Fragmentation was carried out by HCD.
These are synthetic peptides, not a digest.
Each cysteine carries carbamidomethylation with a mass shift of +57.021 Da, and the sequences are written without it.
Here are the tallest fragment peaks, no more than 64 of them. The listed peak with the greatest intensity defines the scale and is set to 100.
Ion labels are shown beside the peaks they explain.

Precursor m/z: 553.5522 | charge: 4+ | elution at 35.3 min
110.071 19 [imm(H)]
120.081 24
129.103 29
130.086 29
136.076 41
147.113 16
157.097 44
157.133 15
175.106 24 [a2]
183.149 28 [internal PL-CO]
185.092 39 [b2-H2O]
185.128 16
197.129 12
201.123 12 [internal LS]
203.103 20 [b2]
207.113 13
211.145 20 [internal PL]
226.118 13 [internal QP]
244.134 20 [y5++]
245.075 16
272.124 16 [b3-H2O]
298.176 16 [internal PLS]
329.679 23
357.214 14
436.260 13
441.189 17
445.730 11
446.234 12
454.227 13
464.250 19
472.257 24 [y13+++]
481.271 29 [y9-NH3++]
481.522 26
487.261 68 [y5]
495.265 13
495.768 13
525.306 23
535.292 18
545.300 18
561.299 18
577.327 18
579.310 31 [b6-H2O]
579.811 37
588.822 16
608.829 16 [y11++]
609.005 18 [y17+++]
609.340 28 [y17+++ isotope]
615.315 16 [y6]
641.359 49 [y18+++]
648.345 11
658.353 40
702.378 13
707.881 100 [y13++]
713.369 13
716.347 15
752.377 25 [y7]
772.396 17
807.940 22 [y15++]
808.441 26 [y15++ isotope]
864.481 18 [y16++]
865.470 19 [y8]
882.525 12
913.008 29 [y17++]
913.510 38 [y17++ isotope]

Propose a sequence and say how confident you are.
TTSPPLSIPTTHLIHQPAGSR
Reliability: confident

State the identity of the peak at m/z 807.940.
The peak at m/z 807.940 is assigned to y15++, which represents the last 15 residues (SIPTTHLIHQPAGSR), charge 2+.

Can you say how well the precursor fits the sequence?
Error -0.5 ppm vs. calculated m/z 553.5525.

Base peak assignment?
It is y13++ at m/z 707.881: the last 13 residues (PTTHLIHQPAGSR), charge 2+.

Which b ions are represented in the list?
b2.